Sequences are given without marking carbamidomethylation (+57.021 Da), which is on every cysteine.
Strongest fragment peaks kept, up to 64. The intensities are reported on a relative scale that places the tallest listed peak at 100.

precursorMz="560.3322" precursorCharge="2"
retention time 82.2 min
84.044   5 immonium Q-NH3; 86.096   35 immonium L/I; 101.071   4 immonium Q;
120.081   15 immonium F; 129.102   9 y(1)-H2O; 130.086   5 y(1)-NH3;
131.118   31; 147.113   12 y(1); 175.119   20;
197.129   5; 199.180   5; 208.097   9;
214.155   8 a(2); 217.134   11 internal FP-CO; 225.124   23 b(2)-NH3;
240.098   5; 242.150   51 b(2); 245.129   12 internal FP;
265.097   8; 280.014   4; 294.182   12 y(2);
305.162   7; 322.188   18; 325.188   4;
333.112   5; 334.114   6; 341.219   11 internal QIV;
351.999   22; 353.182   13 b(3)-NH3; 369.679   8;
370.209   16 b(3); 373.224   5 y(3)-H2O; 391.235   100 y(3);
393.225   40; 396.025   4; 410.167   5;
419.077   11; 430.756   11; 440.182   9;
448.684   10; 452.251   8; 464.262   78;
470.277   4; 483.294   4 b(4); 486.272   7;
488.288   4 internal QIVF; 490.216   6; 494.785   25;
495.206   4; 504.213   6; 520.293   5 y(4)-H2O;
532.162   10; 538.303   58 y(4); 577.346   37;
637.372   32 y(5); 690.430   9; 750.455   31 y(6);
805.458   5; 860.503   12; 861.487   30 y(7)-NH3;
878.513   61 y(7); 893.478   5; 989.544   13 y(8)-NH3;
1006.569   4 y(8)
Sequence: LQQIVFPFK
Match probability: 0.99
Monoisotopic mass: 1118.6488 Da
Backbone bonds with an ion: 8 of 8
Neutral mass: 1118.650 Da

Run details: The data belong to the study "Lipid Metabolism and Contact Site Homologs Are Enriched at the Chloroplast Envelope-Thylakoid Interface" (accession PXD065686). Taxonomy: Lathyrus oleraceus. Experimental condition: material: chloroplast membrane fraction; extract: sucrose gradient membrane fraction, in-gel tryptic digest. Cleaved with trypsin. Which instrument? Orbitrap Eclipse.